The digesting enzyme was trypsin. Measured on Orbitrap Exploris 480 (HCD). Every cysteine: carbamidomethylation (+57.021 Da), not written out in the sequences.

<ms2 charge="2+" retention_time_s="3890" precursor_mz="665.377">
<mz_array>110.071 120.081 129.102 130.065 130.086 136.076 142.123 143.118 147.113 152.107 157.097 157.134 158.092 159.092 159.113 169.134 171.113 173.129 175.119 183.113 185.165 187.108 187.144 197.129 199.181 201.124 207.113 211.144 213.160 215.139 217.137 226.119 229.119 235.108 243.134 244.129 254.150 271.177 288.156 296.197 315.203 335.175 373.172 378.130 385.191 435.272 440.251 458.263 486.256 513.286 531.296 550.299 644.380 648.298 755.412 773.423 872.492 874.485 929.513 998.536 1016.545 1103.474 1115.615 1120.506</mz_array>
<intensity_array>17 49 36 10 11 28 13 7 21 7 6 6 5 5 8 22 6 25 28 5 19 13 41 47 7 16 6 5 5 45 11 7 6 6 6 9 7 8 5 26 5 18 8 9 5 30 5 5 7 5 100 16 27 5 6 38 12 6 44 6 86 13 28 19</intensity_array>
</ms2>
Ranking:
1) LTVSGVELPVGMK, secure
Modifications: none
Chemical formula: C59H104N14O18S
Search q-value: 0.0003
Neutral mass: 1328.739 Da
Interpreted peaks: 129.102 is y1-H2O, 130.086 is y1-NH3, 147.113 is y1, 157.097 is internal GV, 159.113 is internal VS-CO, 173.129 is internal TV-CO, 183.113 is internal TV-H2O, 187.108 is internal VS, 187.144 is a2, 197.129 is b2-H2O, 201.124 is internal TV, 211.144 is internal LP, 215.139 is b2, 226.119 is internal VSG-H2O, 229.119 is internal VE, 243.134 is internal EL, 244.129 is internal VSG, 254.150 is internal PVG, 288.156 is internal TVS, 296.197 is b3-H2O, 335.175 is y3, 373.172 is internal SGVE, 385.191 is internal PVGM, 440.251 is b5-H2O, 458.263 is b5, 531.296 is y5, 644.380 is y6, 755.412 is y7-H2O, 773.423 is y7, 872.492 is y8, 929.513 is y9, 998.536 is y10-H2O, 1016.545 is y10, 1115.615 is y11